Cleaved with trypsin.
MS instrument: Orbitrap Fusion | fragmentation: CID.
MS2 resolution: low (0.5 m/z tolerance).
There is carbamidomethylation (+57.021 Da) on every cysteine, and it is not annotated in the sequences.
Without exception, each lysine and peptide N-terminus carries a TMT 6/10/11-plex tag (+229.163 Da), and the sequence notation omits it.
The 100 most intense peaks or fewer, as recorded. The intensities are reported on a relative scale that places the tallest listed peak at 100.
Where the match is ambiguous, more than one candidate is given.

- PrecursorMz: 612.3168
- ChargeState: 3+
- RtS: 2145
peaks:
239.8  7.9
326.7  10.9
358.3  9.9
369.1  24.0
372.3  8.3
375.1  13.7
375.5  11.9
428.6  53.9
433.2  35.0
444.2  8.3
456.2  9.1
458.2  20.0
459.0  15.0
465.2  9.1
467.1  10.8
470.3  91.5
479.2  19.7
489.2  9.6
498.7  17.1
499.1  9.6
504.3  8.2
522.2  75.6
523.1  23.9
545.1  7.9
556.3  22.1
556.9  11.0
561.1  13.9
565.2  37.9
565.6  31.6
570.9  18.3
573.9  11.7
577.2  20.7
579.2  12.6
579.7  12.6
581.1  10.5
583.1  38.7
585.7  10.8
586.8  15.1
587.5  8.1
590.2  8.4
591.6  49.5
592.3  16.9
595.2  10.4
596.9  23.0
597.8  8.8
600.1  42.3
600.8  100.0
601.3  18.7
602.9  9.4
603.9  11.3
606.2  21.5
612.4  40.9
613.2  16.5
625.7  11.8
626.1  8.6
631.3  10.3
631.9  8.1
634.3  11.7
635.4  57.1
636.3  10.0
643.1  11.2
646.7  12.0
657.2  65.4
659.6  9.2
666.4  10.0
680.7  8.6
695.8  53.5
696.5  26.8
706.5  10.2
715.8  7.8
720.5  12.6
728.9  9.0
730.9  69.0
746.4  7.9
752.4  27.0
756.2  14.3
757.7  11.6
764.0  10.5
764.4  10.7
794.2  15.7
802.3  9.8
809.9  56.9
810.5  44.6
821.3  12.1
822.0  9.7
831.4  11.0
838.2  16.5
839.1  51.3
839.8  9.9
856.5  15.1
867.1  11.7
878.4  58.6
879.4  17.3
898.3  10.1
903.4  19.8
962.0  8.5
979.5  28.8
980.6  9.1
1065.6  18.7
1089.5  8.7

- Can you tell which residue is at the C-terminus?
  R, that is, arginine.

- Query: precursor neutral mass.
  1833.929 Da. Working: subtract the proton mass 1.00728 from the m/z, then multiply by 3.

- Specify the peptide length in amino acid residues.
  14 amino acid residues.

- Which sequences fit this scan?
  HSECLTGDALFSLR, probability 99%

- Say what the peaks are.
  372.3  b4++
375.1  y3
428.6  b5++
479.2  b6++
522.2  y4
523.1  y4 isotope
565.2  b8++
583.1  b3
600.8  b9++
635.4  y5
636.3  y5 isotope
657.2  b10++
706.5  y6
730.9  b11++
821.3  y7
878.4  y8
879.4  y8 isotope
979.5  y9
980.6  y9 isotope

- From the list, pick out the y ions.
  y3, y4, y5, y6, y7, y8 and y9.

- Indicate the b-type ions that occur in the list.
  b3, b4, b5, b6, b8, b9, b10 and b11.

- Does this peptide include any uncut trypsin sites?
  The peptide contains none.

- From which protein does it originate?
  GTP cyclohydrolase-2 (ribA, P0A7I8), residues 51 to 64.